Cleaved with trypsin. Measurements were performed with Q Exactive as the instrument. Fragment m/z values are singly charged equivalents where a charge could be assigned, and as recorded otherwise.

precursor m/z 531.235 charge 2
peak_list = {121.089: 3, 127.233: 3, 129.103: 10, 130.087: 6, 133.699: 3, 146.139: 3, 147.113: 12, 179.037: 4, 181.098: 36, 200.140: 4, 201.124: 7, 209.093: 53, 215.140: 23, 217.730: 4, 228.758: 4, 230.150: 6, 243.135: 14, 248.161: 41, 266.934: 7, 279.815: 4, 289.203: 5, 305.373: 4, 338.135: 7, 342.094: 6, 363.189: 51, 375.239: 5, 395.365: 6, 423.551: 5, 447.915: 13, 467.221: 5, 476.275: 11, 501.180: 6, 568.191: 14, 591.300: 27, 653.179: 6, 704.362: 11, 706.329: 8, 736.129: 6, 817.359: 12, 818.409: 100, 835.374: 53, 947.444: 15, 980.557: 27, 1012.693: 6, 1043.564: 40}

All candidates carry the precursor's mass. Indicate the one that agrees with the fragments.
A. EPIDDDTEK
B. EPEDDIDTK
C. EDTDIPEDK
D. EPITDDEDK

Selected: B, EPEDDIDTK.

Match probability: 0.99
What each peak is:
ion	m/z
y1 +K	147.113
y2 +T	248.161
y3 +D	363.189
y4 +I	476.275
y5 +D	591.300
y6 +D	706.329
y7 +E	835.374
y1-H2O	129.103
y1-NH3	130.087
y2-H2O	230.150
y7-H2O	817.359
b2-H2O	209.093
b3-H2O	338.135
b5-H2O	568.191